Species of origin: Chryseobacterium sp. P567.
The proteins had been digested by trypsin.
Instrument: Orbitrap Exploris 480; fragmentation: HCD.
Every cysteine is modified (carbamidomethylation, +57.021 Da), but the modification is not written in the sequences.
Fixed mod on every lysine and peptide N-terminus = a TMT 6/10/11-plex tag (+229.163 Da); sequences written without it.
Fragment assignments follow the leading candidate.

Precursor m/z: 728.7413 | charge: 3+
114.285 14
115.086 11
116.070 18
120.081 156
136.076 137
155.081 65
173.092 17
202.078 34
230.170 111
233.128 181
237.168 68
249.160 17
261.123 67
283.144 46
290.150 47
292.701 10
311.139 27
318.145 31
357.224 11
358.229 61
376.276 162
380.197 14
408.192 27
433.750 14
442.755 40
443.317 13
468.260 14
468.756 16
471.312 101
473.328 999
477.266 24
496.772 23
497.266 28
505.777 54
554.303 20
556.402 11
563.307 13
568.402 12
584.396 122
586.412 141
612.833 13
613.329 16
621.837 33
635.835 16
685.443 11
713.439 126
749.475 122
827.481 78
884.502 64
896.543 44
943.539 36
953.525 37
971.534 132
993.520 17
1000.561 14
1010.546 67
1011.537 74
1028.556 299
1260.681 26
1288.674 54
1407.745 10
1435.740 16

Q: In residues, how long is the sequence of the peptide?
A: The peptide is 15 residues long.

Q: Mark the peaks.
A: y1 +K = 376.276; y2 +P = 473.328; y2++ = 237.168; y3 +L = 586.412; y4 +Y = 749.475; y5 +F = 896.543; b1 +Q = 358.229; b2 +L = 471.312; b3 +L = 584.396; b4 +E = 713.439; b5 +N = 827.481; b6 +G = 884.502; b7 +S = 971.534; b8 +G = 1028.556; b10 +PY = 1288.674; b11 +F = 1435.740; y3-H2O = 568.402; b7-H2O = 953.525; b8-H2O = 1010.546; b8-NH3 = 1011.537; a2 = 443.317; a3 = 556.402; a4 = 685.443; a7 = 943.539; a8 = 1000.561; a10 = 1260.681; a11 = 1407.745; internal GP = 155.081; internal PY-CO = 233.128; internal PY = 261.123; internal YF-CO = 283.144; internal YF = 311.139; internal GPY = 318.145; internal PYF = 408.192; imm(F) = 120.081; imm(Y) = 136.076; cleaved tag = 230.170

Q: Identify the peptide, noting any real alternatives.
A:
#1 QLLENGSGPYFYLPK | secure, 99%

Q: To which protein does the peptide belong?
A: Malate synthase (aceB, A0A411DK20, Chryseobacterium indologenes), residues 195 to 209; the same sequence is also encoded elsewhere (other genes: 1).